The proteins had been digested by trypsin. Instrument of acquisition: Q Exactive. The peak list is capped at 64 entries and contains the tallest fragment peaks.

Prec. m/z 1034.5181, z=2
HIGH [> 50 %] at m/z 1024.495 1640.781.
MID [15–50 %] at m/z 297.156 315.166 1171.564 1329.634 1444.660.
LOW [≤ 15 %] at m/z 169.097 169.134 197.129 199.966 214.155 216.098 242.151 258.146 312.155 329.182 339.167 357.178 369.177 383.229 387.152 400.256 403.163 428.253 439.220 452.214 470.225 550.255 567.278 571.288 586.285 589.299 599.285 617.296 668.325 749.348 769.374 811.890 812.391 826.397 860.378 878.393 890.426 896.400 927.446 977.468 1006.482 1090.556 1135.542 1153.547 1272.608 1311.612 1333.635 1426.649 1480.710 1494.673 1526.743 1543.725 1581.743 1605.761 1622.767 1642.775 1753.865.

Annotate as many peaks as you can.
439.220	y3
567.278	y4
668.325	y5
769.374	y6
826.397	y7
927.446	y8
1024.495	y9
1171.564	y10
586.285	y10^2+
1272.608	y11
1329.634	y12
1444.660	y13
1543.725	y14
1640.781	y15
1753.865	y16
315.166	b3
428.253	b4
258.146	y2-H2O
550.255	y4-NH3
1006.482	y9-H2O
1153.547	y10-H2O
1311.612	y12-H2O
1426.649	y13-H2O
1622.767	y15-H2O
811.890	y15-H2O^2+
169.097	b2-H2O
297.156	b3-H2O
400.256	a4
169.134	int(PV-CO)
197.129	int(PV)
214.155	int(QL-CO)
216.098	int(SQ)
242.151	int(QL)
312.155	int(PVD)
329.182	int(SQL)
357.178	int(PTGT)
369.177	int(PVDG)
470.225	int(PVDGT)
617.296	int(PVDGTF)

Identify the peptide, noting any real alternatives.
VSQLPVDGTFPTGTTQYEK 0.99

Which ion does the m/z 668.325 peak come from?
It is y5 at m/z 668.325: the last 5 residues (TQYEK), charge 1+.

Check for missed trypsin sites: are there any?
Zero missed sites.